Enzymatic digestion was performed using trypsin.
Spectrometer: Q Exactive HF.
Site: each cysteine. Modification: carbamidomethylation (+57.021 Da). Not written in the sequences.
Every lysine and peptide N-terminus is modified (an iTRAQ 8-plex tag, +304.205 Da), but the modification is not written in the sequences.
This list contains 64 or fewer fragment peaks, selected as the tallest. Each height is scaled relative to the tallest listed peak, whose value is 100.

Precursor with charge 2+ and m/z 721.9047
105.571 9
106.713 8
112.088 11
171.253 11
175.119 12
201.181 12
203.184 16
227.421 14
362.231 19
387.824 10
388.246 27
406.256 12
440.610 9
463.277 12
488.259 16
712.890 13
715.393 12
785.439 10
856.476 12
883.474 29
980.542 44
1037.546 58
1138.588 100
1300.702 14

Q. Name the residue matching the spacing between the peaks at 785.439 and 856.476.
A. It works out to 71.037, which fits alanine (A) (residue mass 71.037).

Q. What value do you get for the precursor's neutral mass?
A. By the relation M = (m/z − 1.00728) × 2, M is 1441.795 Da.

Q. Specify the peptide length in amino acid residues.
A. The peptide has 14 residues.

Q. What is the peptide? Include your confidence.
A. TGPPAGAVGAAGGR
Assignment confidence: confident

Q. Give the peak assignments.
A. 112.088 is immonium R-NH3 | 175.119 is y1 | 406.256 is b1 | 463.277 is b2 | 488.259 is y6 | 712.890 is parent-H2O++ | 715.393 is y9 | 785.439 is b6 | 856.476 is b7 | 883.474 is y11 | 980.542 is y12 | 1037.546 is y13

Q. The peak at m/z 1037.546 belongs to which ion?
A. What appears at m/z 1037.546 is y13, namely the last 13 residues (GPPAGAVGAAGGR), charge 1+.